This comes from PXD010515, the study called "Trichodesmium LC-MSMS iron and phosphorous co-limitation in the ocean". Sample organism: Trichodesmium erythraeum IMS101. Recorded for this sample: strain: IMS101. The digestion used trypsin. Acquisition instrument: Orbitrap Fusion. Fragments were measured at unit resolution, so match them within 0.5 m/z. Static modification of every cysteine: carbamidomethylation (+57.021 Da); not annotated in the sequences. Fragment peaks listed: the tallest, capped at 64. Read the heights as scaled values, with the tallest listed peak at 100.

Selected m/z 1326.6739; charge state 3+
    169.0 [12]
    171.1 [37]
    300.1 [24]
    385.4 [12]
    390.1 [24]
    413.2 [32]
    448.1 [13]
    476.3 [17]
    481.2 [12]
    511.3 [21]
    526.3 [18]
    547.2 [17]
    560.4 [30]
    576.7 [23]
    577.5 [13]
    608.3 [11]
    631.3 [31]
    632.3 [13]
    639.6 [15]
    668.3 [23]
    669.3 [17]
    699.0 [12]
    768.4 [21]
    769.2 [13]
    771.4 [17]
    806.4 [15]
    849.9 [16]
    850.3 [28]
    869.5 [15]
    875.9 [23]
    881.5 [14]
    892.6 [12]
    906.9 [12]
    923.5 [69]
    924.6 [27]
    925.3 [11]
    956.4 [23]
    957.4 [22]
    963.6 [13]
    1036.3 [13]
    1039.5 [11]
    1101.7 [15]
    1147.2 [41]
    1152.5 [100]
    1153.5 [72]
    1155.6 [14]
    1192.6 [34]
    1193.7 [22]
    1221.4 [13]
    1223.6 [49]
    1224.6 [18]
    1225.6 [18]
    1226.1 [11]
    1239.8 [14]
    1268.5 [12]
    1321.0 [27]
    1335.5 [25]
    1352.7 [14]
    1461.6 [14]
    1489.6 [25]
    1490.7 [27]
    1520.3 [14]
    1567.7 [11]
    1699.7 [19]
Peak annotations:
  171.1 b2
  300.1 b3
  390.1 y3
  413.2 b4
  511.3 b9++
  526.3 b5
  560.4 y5
  576.7 y11++
  631.3 y6
  632.3 y6 isotope
  768.4 y7
  769.2 y7 isotope
  849.9 y16++
  869.5 y8
  923.5 b8
  924.6 b8 isotope
  956.4 y9
  1152.5 y11
  1153.5 y11 isotope
  1192.6 b11
  1193.7 b11 isotope
  1223.6 y12
  1224.6 y12 isotope
  1321.0 parent-H2O+++
  1489.6 b14
  1490.7 b14 isotope
Possible sequences:
#1 VAEIIIQRPGDSPIQQCVSTSPSYQAPVSTHAGINTR - high
Chemical formula: C170H277N51O57S
Matched intensity: 57%
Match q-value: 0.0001
Protein match: Carboxysome assembly protein CcmM (Tery_3849, Q10XY3)
Residues: 423-459
Organism: Trichodesmium erythraeum
Measured neutral mass: 3977.000 Da
Residues the ladder does not order: V1-A2, I6-R8, G10-D11, S12-I14, Q15-S21, P22-Q25, P27-V28, G33-I34, N35-R37